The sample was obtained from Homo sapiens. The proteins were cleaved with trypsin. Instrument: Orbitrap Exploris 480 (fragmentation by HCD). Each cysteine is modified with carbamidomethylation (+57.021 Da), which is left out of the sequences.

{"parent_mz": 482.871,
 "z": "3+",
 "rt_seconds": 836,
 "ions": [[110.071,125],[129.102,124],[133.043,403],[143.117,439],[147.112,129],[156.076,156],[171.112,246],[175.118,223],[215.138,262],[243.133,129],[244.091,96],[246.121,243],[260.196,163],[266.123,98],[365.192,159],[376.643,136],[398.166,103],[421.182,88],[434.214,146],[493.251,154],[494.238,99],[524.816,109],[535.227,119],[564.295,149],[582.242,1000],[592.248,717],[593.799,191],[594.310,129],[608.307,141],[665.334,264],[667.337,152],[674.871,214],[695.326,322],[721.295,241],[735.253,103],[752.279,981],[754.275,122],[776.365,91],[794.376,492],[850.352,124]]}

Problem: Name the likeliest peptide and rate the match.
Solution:
1) HGAVCGLCGNMDR (99%)

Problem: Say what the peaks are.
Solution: 582.242 -> b6 | 752.279 -> y6 | 592.248 -> y5 | 143.117 -> internal AV-CO | 133.043 -> C(cam) immonium | 695.326 -> b7 | 171.112 -> internal AV | 175.118 -> y1 | 365.192 -> b4 | 376.643 -> y6 2+ | 110.071 -> H immonium | 535.227 -> y4 | 735.253 -> y6-NH3 | 266.123 -> b3 | 421.182 -> y3

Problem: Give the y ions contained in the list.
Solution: y1, y3, y4, y5 and y6.

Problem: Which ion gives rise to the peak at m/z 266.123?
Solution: The annotation at m/z 266.123 is b3, which stands for the first 3 residues (HGA), charge 1+.

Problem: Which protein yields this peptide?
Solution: IgGFc-binding protein (FCGBP, Q9Y6R7), residues 1808 to 1820.